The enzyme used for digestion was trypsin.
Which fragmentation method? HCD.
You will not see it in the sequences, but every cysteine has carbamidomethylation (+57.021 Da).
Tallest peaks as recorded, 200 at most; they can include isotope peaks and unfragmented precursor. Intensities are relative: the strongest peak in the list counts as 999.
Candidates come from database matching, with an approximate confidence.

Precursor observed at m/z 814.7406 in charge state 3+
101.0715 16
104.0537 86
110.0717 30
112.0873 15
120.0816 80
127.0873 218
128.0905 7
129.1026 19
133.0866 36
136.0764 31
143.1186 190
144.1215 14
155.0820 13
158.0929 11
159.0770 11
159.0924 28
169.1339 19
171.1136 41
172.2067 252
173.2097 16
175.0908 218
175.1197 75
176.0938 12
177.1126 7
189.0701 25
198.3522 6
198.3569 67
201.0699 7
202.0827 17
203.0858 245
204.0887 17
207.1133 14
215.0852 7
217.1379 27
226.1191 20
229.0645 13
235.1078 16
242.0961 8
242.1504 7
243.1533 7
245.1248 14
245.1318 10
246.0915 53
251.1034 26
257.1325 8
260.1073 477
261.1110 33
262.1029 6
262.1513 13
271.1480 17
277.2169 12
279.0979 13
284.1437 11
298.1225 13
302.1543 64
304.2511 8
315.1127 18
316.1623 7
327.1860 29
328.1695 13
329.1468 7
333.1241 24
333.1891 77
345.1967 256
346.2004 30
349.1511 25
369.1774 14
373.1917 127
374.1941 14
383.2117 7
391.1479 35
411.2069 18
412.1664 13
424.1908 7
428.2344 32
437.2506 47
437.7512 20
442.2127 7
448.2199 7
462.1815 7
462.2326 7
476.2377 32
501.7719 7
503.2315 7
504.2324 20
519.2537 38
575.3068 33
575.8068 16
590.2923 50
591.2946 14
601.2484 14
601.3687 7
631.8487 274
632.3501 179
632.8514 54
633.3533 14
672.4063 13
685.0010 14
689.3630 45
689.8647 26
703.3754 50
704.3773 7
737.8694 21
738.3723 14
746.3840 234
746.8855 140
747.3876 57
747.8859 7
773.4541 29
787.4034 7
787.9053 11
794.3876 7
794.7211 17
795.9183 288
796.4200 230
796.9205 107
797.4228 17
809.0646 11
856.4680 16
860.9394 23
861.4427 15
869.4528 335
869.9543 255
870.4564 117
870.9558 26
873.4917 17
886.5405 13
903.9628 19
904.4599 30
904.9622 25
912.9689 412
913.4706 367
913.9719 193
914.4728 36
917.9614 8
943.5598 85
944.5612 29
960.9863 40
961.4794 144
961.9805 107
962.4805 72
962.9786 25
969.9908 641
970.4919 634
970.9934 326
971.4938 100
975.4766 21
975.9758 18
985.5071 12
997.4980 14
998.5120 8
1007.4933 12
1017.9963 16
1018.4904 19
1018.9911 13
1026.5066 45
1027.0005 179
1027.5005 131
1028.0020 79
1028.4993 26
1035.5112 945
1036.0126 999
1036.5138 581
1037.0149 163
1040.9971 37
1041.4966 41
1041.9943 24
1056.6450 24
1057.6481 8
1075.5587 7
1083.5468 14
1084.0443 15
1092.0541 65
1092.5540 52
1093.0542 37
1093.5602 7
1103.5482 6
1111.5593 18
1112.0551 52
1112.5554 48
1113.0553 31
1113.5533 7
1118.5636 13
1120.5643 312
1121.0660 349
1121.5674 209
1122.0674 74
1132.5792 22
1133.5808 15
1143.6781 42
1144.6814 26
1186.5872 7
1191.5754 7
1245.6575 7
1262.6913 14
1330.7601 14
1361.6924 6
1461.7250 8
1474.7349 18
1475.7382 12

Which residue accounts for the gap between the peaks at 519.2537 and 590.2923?
The distance between the peaks is 71.0386, which fits the residue mass of alanine (A), 71.0371.

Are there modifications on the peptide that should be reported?
No modifications to list.

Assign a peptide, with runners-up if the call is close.
AMGIMNSFLNDIFERIAGEASR 0.99

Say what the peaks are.
104.05 -> immonium M, 112.09 -> immonium R-NH3, 120.08 -> immonium F, 143.12 -> int GI-CO, 144.12 -> int GI-CO 13C, 158.09 -> y1-NH3, 159.08 -> int AS, 171.11 -> int GI, 175.09 -> a2, 175.12 -> y1, 176.09 -> a2 13C, 189.07 -> int MG, 202.08 -> int NS, 203.09 -> b2, 204.09 -> b2 13C, 207.11 -> int SF-CO, 217.14 -> int IM-CO, 235.11 -> int SF, 242.10 -> b3-H2O, 242.15 -> int IAG, 245.12 -> y2-NH3, 245.13 -> int IM, 246.09 -> int MN, 260.11 -> b3, 261.11 -> b3 13C, 262.15 -> y2, 302.15 -> int MGI, 315.11 -> int MNS-H2O, 316.16 -> y3-NH3, 329.15 -> int AGEA, 333.12 -> int MNS, 333.19 -> y3, 345.20 -> a4, 346.20 -> a4 13C, 349.15 -> int NSF, 373.19 -> b4, 374.19 -> b4 13C, 462.23 -> y4, 476.24 -> a5, 504.23 -> b5, 519.25 -> y5, 590.29 -> y6, 591.29 -> y6 13C, 601.25 -> b6-NH3, 703.38 -> y7, 704.38 -> y7 13C, 787.40 -> y14-NH3^2, 787.91 -> y14-NH3^2 13C, 795.92 -> y14^2, 796.42 -> y14^2 13C, 796.92 -> y14^2 13C2, 797.42 -> y14^2 13C3, 809.06 -> prec-NH3^3, 860.94 -> y15-NH3^2, 861.44 -> y15-NH3^2 13C, 869.45 -> y15^2, 869.95 -> y15^2 13C, 870.46 -> y15^2 13C2, 870.96 -> y15^2 13C3, 903.96 -> y16-H2O^2, 904.46 -> y16-NH3^2, 904.96 -> y16-NH3^2 13C, 912.97 -> y16^2, 913.47 -> y16^2 13C, 913.97 -> y16^2 13C2, 914.47 -> y16^2 13C3, 917.96 -> b16-H2O^2, 960.99 -> y17-H2O^2, 961.48 -> y17-NH3^2, 961.98 -> y17-NH3^2 13C, 962.48 -> y17-NH3^2 13C2, 962.98 -> y17-NH3^2 13C3, 969.99 -> y17^2, 970.49 -> y17^2 13C, 970.99 -> y17^2 13C2, 971.49 -> y17^2 13C3, 1026.51 -> y18-H2O^2, 1027.00 -> y18-NH3^2, 1027.50 -> y18-NH3^2 13C, 1028.00 -> y18-NH3^2 13C2, 1028.50 -> y18-NH3^2 13C3, 1035.51 -> y18^2, 1036.01 -> y18^2 13C, 1036.51 -> y18^2 13C2, 1037.01 -> y18^2 13C3, 1083.55 -> y19-NH3^2, 1084.04 -> y19-NH3^2 13C, 1092.05 -> y19^2, 1092.55 -> y19^2 13C, 1093.05 -> y19^2 13C2, 1093.56 -> y19^2 13C3, 1111.56 -> y20-H2O^2, 1112.06 -> y20-NH3^2, 1112.56 -> y20-NH3^2 13C, 1113.06 -> y20-NH3^2 13C2, 1113.55 -> y20-NH3^2 13C3, 1118.56 -> y10-NH3, 1120.56 -> y20^2, 1121.07 -> y20^2 13C, 1121.57 -> y20^2 13C2, 1122.07 -> y20^2 13C3